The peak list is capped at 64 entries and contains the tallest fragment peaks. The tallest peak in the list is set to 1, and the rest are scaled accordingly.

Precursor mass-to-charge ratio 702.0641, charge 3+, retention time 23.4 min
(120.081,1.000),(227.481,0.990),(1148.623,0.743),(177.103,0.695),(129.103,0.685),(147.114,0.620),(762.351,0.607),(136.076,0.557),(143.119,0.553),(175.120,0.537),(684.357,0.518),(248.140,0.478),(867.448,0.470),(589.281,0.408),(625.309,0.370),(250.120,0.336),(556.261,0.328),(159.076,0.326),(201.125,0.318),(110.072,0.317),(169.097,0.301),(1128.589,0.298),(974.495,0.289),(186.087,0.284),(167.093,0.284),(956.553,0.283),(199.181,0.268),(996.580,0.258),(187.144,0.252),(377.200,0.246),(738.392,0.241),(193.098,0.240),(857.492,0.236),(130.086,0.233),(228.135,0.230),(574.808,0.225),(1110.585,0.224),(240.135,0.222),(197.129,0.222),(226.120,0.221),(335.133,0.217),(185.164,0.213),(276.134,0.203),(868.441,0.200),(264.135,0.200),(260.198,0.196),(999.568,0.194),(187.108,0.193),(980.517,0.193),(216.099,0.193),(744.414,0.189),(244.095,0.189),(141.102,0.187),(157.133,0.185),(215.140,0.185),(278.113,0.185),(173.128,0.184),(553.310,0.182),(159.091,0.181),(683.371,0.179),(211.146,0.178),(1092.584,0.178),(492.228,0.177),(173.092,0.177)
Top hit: KISSIQSIVPALEIANAH(cam)R
Estimated confidence: 0.35
Alternatives: none in contention
Precursor neutral mass: 2103.170 Da
Assignments:
m/z 110.072: immonium H
m/z 175.120: y1
m/z 574.808: y10++
m/z 625.309: y5
m/z 738.392: y6
m/z 744.414: b7
m/z 857.492: b8
m/z 867.448: y7
m/z 956.553: b18-H2O++
m/z 980.517: y8
m/z 1148.623: y10

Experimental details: Source species: Homo sapiens. The study asks how loss of the VHL E3 ligase drives clear cell renal cell carcinoma, and proposes that VHL binds the m6A demethylase FTO and acts as an adaptor for CK2 phosphorylation of FTO. Two proteomics runs are deposited, likely from interaction or phosphorylation analysis of cultured cells. For digestion, trypsin was used. Instrument used: Q Exactive HF. Fragmentation used: HCD.